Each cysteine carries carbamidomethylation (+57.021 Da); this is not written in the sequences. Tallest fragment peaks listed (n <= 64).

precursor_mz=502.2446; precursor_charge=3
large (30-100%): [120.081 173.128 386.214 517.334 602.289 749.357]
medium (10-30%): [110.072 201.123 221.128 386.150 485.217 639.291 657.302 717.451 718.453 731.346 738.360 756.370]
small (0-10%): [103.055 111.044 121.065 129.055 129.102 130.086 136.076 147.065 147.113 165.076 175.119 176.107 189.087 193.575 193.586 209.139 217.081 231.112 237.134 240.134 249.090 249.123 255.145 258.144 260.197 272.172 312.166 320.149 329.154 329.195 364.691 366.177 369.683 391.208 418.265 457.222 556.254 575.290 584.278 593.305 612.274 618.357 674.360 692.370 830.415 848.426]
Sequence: TM[Oxidation]HVATVFTDGGPR (high)
Calculated monoisotopic mass: 1503.7140 Da | Intensity explained: 76% | Protein's organism: Homo sapiens
Fragment ions: 110.072 is imm(H) | 120.081 is imm(F) | 173.128 is int TV-CO | 175.119 is y1 | 189.087 is int TD-CO | 201.123 is int TV | 209.139 is int HV-CO | 217.081 is int TD | 221.128 is int FT-CO | 231.112 is int FT-H2O | 237.134 is int HV | 249.090 is b2 | 249.123 is int FT | 255.145 is y2-NH3 | 272.172 is y2 | 312.166 is y3-NH3 | 320.149 is b6-H2O^2 | 329.154 is b6^2 | 329.195 is y3 | 366.177 is y7-H2O^2 | 369.683 is b7-H2O^2 | 386.150 is b3 | 386.214 is y4 | 457.222 is a4 | 485.217 is b4 | 556.254 is b5 | 584.278 is y6-H2O | 593.305 is b6-CH4SO | 602.289 is y6 | 639.291 is b6-H2O | 657.302 is b6 | 692.370 is b7-CH4SO | 731.346 is y7-H2O | 738.360 is b7-H2O | 749.357 is y7 | 756.370 is b7 | 830.415 is y8-H2O | 848.426 is y8

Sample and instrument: The sample analysed here came from Homo sapiens. Sample details: extract: depleted plasma, basic reversed-phase peptide fraction; fraction: 7. The enzyme used for digestion was trypsin. Precursor fragmentation: HCD.